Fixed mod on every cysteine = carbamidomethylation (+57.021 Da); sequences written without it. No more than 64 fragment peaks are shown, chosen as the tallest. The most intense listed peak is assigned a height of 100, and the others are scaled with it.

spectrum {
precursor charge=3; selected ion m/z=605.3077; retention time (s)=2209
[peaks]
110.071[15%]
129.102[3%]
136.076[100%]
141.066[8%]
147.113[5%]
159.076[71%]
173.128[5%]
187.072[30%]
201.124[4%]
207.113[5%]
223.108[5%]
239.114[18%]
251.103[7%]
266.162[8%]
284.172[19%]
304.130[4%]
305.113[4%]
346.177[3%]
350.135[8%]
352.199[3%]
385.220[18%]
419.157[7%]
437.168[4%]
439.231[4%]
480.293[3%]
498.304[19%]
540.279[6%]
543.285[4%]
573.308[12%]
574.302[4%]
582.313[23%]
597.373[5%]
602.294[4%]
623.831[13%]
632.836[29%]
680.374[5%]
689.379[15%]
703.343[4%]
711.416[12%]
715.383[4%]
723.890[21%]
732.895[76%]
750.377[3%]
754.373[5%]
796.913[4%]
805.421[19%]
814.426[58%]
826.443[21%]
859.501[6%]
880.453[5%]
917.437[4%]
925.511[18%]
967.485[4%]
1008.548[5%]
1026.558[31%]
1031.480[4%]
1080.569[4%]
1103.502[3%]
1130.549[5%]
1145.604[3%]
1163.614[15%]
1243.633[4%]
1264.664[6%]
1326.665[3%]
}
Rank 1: DAYSITHTVDNVLTHK - high
Modified residues: none | Observed mass: 1812.901 Da
Marked peaks: {"147.113": "y1", "284.172": "y2", "385.220": "y3", "498.304": "y4", "597.373": "y5", "711.416": "y6", "826.443": "y7", "925.511": "y8", "1026.558": "y9", "1163.614": "y10", "582.313": "y10^2", "1264.664": "y11", "632.836": "y11^2", "689.379": "y12^2", "732.895": "y13^2", "814.426": "y14^2", "543.285": "y14^3", "187.072": "b2", "350.135": "b3", "437.168": "b4", "1103.502": "b10", "129.102": "y1-H2O", "266.162": "y2-H2O", "480.293": "y4-H2O", "1008.548": "y9-H2O", "1145.604": "y10-H2O", "573.308": "y10-H2O^2", "623.831": "y11-H2O^2", "680.374": "y12-H2O^2", "723.890": "y13-H2O^2", "805.421": "y14-H2O^2", "419.157": "b4-H2O", "159.076": "a2", "173.128": "internal SI-CO", "201.124": "internal SI", "223.108": "internal YS-CO", "239.114": "internal TH", "251.103": "internal YS", "352.199": "internal ITH", "439.231": "internal SITH", "110.071": "Imm-H", "136.076": "Imm-Y"}

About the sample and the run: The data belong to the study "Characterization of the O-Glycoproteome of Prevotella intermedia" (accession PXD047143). This one is from Prevotella intermedia ATCC 25611 = DSM 20706. Digestion of the proteins employed trypsin. The spectra were recorded on Orbitrap Fusion Lumos.